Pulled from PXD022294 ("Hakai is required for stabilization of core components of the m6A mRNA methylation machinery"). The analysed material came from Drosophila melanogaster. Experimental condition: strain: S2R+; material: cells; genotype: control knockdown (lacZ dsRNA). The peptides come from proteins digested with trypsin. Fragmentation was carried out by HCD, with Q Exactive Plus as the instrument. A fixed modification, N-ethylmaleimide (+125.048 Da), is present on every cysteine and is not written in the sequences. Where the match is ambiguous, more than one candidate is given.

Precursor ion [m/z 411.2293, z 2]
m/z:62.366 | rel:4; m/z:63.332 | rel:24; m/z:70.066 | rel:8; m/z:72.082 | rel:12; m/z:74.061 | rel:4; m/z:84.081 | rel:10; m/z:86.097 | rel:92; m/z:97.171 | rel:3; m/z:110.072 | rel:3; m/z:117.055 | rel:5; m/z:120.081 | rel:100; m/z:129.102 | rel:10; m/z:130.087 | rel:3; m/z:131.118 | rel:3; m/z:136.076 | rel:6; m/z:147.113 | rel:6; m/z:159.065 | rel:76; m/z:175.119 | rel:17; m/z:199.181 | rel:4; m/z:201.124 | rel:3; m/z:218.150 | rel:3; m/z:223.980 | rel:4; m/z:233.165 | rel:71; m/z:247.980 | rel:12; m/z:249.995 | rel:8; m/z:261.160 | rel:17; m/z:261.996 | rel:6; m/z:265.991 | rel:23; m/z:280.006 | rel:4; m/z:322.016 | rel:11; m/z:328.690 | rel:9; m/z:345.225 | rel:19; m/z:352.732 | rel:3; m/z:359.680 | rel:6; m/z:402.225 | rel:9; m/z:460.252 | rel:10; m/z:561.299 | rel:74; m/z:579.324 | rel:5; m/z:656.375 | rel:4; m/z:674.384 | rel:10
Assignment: FLTDAVR (confidence 0.99)
Calculated mass: 820.4443 Da
Mass error: -0.3 ppm
Share of listed intensity explained: 64%
Bond coverage: 5 of 6
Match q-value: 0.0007
From protein: Symplekin (Sym, Q8MSU4)
Measured neutral mass: 820.444 Da
Order not fixed by the main ion series: A5-V6
Peak labels: 175.119 y1; 345.225 y3; 460.252 y4; 561.299 y5; 674.384 y6; 261.160 b2; 656.375 y6-H2O; 328.690 y6-H2O++; 233.165 a2; 402.225 precursor-H2O++; 72.082 Imm-V; 74.061 Imm-T; 86.097 Imm-L/I; 120.081 Imm-F